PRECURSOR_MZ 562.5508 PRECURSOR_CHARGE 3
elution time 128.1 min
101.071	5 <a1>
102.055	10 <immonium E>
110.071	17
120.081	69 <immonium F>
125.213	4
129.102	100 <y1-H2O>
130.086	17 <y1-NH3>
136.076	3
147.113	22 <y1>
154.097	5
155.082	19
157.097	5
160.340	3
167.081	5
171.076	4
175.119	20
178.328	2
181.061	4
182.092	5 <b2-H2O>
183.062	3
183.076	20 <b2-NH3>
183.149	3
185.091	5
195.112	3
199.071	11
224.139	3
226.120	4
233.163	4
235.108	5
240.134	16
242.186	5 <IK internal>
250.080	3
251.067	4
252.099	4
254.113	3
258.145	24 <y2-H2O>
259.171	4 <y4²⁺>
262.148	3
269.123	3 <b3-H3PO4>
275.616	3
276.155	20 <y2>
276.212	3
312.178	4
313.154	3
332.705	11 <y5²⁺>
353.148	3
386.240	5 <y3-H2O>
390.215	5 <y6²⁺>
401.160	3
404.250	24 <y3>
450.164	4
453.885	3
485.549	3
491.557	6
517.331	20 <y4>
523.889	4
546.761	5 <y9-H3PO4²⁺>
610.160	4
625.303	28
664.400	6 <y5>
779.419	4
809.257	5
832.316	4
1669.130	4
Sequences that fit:
  QAS[Phospho]ES[Phospho]EDDFIKEK, 99%
Modifications: phosphorylation on S3 and phosphorylation on S5 | Chemical formula: C64H102N16O33P2 | Calculated monoisotopic mass: 1684.6270 Da | Intensity explained: 60% | Bond coverage: 6 of 12 | Protein's organism: Homo sapiens | Neutral mass: 1684.631 Da

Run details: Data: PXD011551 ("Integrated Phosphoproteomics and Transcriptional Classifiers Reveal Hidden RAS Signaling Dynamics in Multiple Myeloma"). Origin (species): Homo sapiens. The digestion used trypsin. These are HCD spectra acquired on Q Exactive Plus.